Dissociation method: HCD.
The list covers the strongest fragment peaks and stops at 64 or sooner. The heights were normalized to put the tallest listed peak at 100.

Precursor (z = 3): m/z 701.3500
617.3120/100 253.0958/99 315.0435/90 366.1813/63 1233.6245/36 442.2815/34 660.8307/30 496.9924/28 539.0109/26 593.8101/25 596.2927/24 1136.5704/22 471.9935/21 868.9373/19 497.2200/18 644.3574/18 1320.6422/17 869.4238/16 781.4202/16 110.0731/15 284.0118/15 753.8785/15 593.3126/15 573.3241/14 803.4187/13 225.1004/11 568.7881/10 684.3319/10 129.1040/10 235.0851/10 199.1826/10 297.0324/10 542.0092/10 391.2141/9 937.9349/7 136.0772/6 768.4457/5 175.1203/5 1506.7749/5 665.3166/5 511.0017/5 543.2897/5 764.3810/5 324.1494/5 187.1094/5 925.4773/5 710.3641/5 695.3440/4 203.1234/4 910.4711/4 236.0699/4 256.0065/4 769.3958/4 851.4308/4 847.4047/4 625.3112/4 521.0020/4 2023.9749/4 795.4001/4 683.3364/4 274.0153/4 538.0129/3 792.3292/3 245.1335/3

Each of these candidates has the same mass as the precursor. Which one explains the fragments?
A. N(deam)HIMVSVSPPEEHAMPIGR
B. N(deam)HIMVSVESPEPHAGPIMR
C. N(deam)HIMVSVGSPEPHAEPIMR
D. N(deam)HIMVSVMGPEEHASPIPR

Option A, N(deam)HIMVSVSPPEEHAMPIGR. Matching b and y ions: 23 for A, 16 for B, 12 for C and 12 for D.

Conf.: high
Ion assignments: y1 175.12, y4 442.28, y5 573.32, y6 644.36, y7 781.42, y7++ 391.21, y8 910.47, y10 1136.57, y10++ 568.79, y11 1233.62, y11++ 617.31, y12 1320.64, y12++ 660.83, y13++ 710.36, y14 1506.77, y14++ 753.88, y15++ 803.42, y16++ 868.94, y17++ 925.48, b2 253.10, b3 366.18, b4 497.22, b5 596.29, b6 683.34, b8 869.42, b2-H2O 235.09, b2-NH3 236.07, b6-H2O 665.32, b7-H2O 764.38, b8-H2O 851.43, a2 225.10, precursor-H2O+++ 695.34, int. VS 187.11, int. IM 245.13, H immonium 110.07